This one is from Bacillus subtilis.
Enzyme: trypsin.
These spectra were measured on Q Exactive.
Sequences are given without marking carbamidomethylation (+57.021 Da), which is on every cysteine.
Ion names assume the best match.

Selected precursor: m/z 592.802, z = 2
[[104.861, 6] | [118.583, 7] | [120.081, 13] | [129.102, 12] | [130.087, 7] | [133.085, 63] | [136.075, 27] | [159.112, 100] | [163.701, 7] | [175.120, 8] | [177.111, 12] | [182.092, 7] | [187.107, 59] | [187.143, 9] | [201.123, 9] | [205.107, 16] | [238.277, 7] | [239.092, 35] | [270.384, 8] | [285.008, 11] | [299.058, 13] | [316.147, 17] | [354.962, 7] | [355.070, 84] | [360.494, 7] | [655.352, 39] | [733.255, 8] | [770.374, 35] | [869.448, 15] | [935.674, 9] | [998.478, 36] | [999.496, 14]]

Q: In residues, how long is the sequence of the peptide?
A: 10 residues in total.

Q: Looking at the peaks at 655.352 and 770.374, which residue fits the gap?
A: Subtraction gives 115.022, which matches the residue mass of aspartate (D) (115.027).

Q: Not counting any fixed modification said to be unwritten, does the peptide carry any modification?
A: No.

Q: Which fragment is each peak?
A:
- y1, 175.120
- y5, 655.352
- y6, 770.374
- y7, 869.448
- y8, 998.478
- b2, 187.107
- b3, 316.147
- a2, 159.112
- immonium F, 120.081
- immonium Y, 136.075

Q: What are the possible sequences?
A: SVEVDYLFGR, very strong

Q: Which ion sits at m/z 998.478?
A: The ion y8 gives the peak at m/z 998.478; it corresponds to the last 8 residues (EVDYLFGR), charge 1+.

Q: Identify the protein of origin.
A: Uncharacterized protein YrvD (yrvD, O32045), residues 27 to 36.

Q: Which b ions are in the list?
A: b2 and b3.

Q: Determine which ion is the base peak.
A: Peak m/z 159.112 -> a2: the first 2 residues (SV), charge 1+, minus CO.